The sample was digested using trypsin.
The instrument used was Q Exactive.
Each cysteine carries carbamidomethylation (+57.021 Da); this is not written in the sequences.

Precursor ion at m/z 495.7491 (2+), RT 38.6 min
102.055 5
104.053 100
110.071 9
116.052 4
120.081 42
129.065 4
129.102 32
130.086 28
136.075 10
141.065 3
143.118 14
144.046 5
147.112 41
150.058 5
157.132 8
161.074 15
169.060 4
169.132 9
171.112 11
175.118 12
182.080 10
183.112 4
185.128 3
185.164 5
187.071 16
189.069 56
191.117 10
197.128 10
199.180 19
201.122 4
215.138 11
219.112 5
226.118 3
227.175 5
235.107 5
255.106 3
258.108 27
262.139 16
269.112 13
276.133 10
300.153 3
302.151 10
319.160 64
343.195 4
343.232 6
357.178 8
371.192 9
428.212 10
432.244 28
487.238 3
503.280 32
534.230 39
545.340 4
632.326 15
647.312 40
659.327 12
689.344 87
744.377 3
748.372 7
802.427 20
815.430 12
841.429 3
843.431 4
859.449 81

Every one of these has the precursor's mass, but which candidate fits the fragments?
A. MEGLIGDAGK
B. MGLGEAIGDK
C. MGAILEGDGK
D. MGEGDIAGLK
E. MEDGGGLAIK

B.

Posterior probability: 99%
Peak annotations: 104.05 (imm M); 689.34 (y7); 859.45 (y9); 319.16 (y3); 189.07 (b2); 147.11 (y1); 129.10 (y1-18); 503.28 (y5); 130.09 (y1-17); 432.24 (y4); 258.11 (int. GEA); 802.43 (y8); 187.07 (int. GE); 262.14 (y2); 161.07 (a2); 632.33 (y6); 143.12 (int. GL-28); 171.11 (int. GL); 302.15 (b3); 371.19 (int. LGEA); 157.13 (int. AI-28); 357.18 (int. GLGE); 102.06 (imm E); 169.06 (int. GE-18); 185.13 (int. AI); 487.24 (precursor-17^2); 300.15 (int. LGE)